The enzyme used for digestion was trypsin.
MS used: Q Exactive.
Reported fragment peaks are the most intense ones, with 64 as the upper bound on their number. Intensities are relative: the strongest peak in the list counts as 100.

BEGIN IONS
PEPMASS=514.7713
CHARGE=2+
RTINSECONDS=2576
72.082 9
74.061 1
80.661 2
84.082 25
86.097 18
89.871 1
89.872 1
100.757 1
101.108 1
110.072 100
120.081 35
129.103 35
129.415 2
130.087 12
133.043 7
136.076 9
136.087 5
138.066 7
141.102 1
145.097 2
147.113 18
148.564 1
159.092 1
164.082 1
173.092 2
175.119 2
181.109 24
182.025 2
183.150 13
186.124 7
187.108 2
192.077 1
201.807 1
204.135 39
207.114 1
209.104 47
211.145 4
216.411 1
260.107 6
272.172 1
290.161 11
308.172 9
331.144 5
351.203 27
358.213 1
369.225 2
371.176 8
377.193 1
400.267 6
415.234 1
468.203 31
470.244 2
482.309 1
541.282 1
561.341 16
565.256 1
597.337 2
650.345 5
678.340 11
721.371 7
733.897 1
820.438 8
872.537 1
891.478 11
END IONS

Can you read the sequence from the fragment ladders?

The precursor, m/z 514.7713 with charge state 2+, has neutral mass 1027.528 Da.

y ions in order from the C-terminus, measured from water plus a proton (19.018):
y1 147.113: +128.095 = K
y2 204.135: +57.022 = G
y3 351.203: +147.068 = F
y5 561.341: +210.138 = a mass that would fit L/I + P
y6 721.371: +160.030 = C(+57.02)
y7 820.438: +99.067 = V
y8 891.478: +71.040 = A
Delta (MH+ - last y): 137.06 = H

Take a proton (1.007) as the start and read the b series from the N-terminus:
b2 209.104: +208.097 = a mass that would fit A + H
b3 308.172: +99.068 = V
b4 468.203: +160.031 = C(+57.02)
b5 565.256: +97.053 = P
b6 678.340: +113.084 = L/I
From the final b ion to the full peptide (MH+, water subtracted): 332.18 = a stretch that the mass alone does not identify

Peptide: HAVC(cam)PIFGK | calculated mass: 1027.527 Da. Telling L from I takes more than these masses.

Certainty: almost certain
Fragment assignments:
72.082: imm V
84.082: imm K-NH3
86.097: imm L/I
101.108: imm K
110.072: imm H
120.081: imm F
129.103: y1-H2O
130.087: y1-NH3
133.043: imm C(cam)
147.113: y1
181.109: a2
183.150: internal PI-CO
186.124: y2-H2O
187.108: y2-NH3
204.135: y2
209.104: b2
211.145: internal PI
260.107: internal VC(cam)
290.161: b3-H2O
308.172: b3
331.144: internal AVC(cam)
351.203: y3
358.213: internal PIF
371.176: internal C(cam)PI
415.234: internal PIFG
468.203: b4
470.244: internal VC(cam)PI
561.341: y5
565.256: b5
650.345: a6
678.340: b6
721.371: y6
820.438: y7
891.478: y8